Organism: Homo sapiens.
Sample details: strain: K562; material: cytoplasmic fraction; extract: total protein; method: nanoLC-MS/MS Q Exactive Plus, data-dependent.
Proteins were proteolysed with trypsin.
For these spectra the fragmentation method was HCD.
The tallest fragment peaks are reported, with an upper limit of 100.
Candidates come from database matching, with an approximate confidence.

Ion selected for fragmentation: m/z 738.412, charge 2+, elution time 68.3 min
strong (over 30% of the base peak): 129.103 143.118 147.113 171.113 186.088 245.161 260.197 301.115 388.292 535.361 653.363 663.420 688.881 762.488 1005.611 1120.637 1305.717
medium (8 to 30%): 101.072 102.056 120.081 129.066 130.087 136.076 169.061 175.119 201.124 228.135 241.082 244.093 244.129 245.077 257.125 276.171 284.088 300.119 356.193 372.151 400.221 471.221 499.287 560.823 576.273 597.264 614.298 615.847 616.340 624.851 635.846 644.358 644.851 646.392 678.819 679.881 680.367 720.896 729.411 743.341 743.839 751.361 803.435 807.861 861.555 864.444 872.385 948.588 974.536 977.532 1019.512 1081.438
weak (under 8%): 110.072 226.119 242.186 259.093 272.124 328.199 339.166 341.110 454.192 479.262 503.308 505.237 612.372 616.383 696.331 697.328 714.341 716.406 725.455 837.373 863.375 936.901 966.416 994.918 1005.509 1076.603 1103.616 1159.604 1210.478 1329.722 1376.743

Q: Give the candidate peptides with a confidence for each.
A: VAGQDGSVVQFKIK [confident]

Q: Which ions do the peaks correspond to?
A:
653.363	y12 2+
1120.637	y10
171.113	b2
1005.611	y9
688.881	y13 2+
143.118	a2
762.488	y6
129.103	y1-H2O
663.420	y5
1305.717	y12
147.113	y1
260.197	y2
535.361	y4
186.088	int GQ
301.115	int GQD
388.292	y3
861.555	y7
616.340	y11-NH3 2+
101.072	immonium Q
644.851	y12-NH3 2+
729.411	precursor-H2O 2+
471.221	b5
228.135	b3
257.125	int AGQ
372.151	int AGQD
680.367	y13-NH3 2+
356.193	b4
948.588	y8
130.087	y1-NH3
120.081	immonium F
644.358	y12-H2O 2+
615.847	y11-H2O 2+
276.171	int FK
129.066	int AG
624.851	y11 2+
597.264	b7-H2O
679.881	y13-H2O 2+
244.093	int QD
646.392	y5-NH3
244.129	int GSV
560.823	y10 2+
714.341	b8
1376.743	y13
242.186	y2-H2O
226.119	int GSV-H2O
1329.722	b13
1103.616	y10-NH3
454.192	b5-NH3
328.199	a4
696.331	b8-H2O
503.308	y9 2+
339.166	b4-NH3

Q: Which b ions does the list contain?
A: b2, b3, b4, b5, b8 and b13.